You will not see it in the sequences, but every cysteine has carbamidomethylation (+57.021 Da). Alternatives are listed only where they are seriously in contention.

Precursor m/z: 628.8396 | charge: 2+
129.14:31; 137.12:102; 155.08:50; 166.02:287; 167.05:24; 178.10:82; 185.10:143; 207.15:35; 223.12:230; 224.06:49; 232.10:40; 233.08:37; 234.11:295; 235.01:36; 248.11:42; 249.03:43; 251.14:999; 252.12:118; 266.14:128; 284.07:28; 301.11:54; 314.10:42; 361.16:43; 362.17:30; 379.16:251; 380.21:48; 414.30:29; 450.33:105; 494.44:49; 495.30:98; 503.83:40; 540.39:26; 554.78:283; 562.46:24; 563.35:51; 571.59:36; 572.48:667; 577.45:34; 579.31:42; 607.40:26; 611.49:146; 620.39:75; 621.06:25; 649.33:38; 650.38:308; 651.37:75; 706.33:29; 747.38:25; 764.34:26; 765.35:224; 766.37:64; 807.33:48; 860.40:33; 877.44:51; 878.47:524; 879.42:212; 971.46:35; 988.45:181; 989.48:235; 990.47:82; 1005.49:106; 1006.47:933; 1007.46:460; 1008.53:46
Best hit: LHQLDAEK(+8.01)ER(+10.01) (high)
Molecular formula: C40[13C]12H87N11[15N]6O18
Monoisotopic mass: 1255.6640 Da
Mass error: +0.5 ppm
Taxon: Homo sapiens
Stretches of unproven order: none
Identified fragments:
129.14:31 unknown; 137.12:102 unknown; 155.08:50 unknown; 166.02:287 unknown; 167.05:24 unknown; 178.10:82 unknown; 185.10:143 y1; 207.15:35 unknown; 223.12:230 a2; 224.06:49 unknown; 232.10:40 unknown; 233.08:37 unknown; 234.11:295 b2-NH3; 235.01:36 unknown; 248.11:42 unknown; 249.03:43 unknown; 251.14:999 b2; 252.12:118 unknown; 266.14:128 unknown; 284.07:28 unknown; 301.11:54 unknown; 314.10:42 y2; 361.16:43 b3-H2O; 362.17:30 unknown; 379.16:251 b3; 380.21:48 b3 13C; 414.30:29 unknown; 450.33:105 y3; 494.44:49 unknown; 495.30:98 unknown; 503.83:40 y8(2+); 540.39:26 unknown; 554.78:283 unknown; 562.46:24 unknown; 563.35:51 unknown; 571.59:36 unknown; 572.48:667 y9(2+); 577.45:34 unknown; 579.31:42 y4; 607.40:26 b5; 611.49:146 unknown; 620.39:75 unknown; 621.06:25 unknown; 649.33:38 unknown; 650.38:308 y5; 651.37:75 y5 13C; 706.33:29 unknown; 747.38:25 y6-H2O; 764.34:26 unknown; 765.35:224 y6; 766.37:64 y6 13C; 807.33:48 b7; 860.40:33 y7-H2O; 877.44:51 unknown; 878.47:524 y7; 879.42:212 y7 13C; 971.46:35 unknown; 988.45:181 y8-H2O; 989.48:235 y8-NH3; 990.47:82 y8-NH3 13C; 1005.49:106 unknown; 1006.47:933 y8; 1007.46:460 y8 13C; 1008.53:46 unknown

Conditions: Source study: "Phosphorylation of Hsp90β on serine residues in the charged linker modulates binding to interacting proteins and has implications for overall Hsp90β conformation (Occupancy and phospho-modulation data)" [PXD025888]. The sample was obtained from Homo sapiens. Recorded on Orbitrap Fusion. Fragment m/z values are accurate only to about 0.5.